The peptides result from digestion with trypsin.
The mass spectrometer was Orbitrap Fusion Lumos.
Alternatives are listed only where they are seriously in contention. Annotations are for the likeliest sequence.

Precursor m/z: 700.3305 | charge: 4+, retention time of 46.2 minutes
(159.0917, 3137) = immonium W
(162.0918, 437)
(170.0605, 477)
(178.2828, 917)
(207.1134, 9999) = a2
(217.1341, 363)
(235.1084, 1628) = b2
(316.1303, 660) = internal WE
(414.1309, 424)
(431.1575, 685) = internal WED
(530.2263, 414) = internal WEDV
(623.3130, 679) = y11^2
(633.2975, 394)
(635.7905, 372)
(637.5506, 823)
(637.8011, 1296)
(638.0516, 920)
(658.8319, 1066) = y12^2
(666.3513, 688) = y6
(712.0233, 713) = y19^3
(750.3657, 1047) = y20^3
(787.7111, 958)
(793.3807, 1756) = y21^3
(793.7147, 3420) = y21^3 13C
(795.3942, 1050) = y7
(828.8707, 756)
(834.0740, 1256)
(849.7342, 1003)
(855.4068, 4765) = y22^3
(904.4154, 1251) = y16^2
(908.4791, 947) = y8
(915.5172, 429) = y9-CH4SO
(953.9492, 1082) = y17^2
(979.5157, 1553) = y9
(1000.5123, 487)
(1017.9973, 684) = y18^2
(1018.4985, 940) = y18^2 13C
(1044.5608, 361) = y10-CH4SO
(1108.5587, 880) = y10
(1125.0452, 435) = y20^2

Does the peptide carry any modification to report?
Yes. To be listed: oxidation on M20.

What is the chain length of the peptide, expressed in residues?
24 residues.

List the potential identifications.
1. SFWEDVKVNFDDAHEAIETM[Oxidation]ASIK: 99%

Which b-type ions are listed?
b2.

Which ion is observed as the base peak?
m/z 207.1134 is a2: the first 2 residues (SF), charge 1+, minus CO.

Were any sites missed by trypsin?
1, namely after K7.

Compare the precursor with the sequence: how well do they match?
By calculation the m/z is 700.3299, which means an error of +0.9 ppm.